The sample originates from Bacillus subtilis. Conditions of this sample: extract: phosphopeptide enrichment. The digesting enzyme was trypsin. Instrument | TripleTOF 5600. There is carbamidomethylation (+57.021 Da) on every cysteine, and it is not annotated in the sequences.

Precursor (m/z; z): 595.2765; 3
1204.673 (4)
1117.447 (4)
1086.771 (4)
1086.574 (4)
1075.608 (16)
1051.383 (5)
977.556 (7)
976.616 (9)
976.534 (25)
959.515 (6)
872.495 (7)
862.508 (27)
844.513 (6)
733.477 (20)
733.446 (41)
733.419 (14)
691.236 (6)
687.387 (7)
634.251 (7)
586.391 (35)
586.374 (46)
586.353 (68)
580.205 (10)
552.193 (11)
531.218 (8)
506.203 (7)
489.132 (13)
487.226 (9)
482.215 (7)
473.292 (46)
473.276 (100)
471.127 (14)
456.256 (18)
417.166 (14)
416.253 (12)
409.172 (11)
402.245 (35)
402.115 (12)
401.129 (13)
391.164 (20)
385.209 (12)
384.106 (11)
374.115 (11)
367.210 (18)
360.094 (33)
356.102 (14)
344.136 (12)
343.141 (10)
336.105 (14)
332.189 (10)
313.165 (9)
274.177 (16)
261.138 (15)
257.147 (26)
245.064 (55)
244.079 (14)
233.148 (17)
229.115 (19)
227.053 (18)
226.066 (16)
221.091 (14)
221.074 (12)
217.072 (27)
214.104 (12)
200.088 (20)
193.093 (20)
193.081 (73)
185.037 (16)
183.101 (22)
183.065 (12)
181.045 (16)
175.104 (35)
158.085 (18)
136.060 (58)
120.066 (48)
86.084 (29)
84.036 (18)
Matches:
- GYDEDEVNEFLAQVR [0.99]
Mods: none
Formula: C77H114N20O29
Matched intensity: 22%
Backbone bonds with an ion: 7 of 14
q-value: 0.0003
From protein: Septum site-determining protein DivIVA (divIVA, P71021)
Residues: 19-33
Precursor neutral mass: 1782.808 Da
Labelled peaks: 402.245 is y3 | 473.276 is y4 | 586.374 is y5 | 733.446 is y6 | 976.534 is y8 | 1075.608 is y9 | 221.091 is b2 | 1051.383 is b9 | 456.256 is y4-NH3 | 193.093 is a2 | 391.164 is internal-NEF